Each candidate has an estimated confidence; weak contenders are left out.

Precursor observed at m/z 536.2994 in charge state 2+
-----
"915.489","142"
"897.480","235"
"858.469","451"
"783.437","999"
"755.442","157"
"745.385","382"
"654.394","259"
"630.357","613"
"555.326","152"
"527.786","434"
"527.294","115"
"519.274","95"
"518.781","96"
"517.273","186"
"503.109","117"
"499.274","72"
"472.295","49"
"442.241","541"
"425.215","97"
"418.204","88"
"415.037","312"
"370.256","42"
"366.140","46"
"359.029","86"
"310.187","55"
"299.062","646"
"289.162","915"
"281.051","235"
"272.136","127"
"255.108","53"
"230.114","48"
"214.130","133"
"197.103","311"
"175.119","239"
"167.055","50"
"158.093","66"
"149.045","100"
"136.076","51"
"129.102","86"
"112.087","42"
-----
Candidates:
- GRIDIVENR, probability 0.99
Molecular formula: C44H78N16O15
Calculated monoisotopic mass: 1070.5833 Da
Error: +0.9 ppm
Bond coverage: 7 of 8
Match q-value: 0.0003
Protein: Argininosuccinate synthase (ASS1, P00966)
Position in protein: 264-272
Organism: Homo sapiens
Neutral mass: 1070.584 Da
Order taken from the database: G1-R2
Peak assignments:
112.087  imm(R-17)
158.093  y1-17
175.119  y1
197.103  b2-17
214.130  b2
272.136  y2-17
289.162  y2
310.187  b3-17
418.204  y3
425.215  b4-17
442.241  b4
499.274  y8-17^2
517.273  y4
527.294  parent-18^2
527.786  parent-17^2
555.326  b5
630.357  y5
654.394  b6
745.385  y6
755.442  a7
783.437  b7
858.469  y7
897.480  b8

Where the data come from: The sample was sourced from Homo sapiens. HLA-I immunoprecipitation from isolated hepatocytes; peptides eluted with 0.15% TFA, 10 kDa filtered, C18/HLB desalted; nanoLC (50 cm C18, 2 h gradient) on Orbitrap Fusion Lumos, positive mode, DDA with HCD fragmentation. Sample details: extract: HLA-I bound peptides (immunoprecipitation). No digest: the peptides were measured without adding a protease. The instrument was Orbitrap Fusion Lumos, and the fragmentation method was HCD.